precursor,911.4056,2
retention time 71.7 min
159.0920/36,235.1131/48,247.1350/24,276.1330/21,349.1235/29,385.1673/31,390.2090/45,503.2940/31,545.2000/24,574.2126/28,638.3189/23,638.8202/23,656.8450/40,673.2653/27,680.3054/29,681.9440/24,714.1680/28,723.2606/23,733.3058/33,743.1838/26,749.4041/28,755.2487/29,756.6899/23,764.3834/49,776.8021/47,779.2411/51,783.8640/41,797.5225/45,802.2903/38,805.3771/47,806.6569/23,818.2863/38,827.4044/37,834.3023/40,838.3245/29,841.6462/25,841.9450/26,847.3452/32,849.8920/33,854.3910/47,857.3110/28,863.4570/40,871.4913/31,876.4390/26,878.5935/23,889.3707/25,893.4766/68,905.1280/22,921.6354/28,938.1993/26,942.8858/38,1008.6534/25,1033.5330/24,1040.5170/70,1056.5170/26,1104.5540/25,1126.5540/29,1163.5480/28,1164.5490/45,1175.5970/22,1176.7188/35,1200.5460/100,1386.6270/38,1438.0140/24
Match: FSNSWC[Carbamidomethyl]FENFIQSR
Confidence in the match: 0.90
Lower-ranked matches: none in contention
PTMs: carbamidomethylation on C6; Theoretical neutral mass: 1820.7941 Da; Share of listed intensity explained: 15%; Bond coverage: 5 of 13; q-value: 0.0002; Protein's organism: Toxoplasma gondii; Observed mass: 1820.797 Da; Residues whose order the peaks leave open: F1-S4, F7-F10, Q12-R14
Marked peaks:
159.0920	Imm-W
390.2090	y3
503.2940	y4
1040.5170	y8
1200.5460	y9
1386.6270	y10

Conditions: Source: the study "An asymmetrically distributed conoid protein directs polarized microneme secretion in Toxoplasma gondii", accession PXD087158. Sample species: Toxoplasma gondii ME49. Sample details: extract: streptavidin enrichment of biotinylated proteins, in-gel tryptic digest. Proteolytic enzyme: trypsin.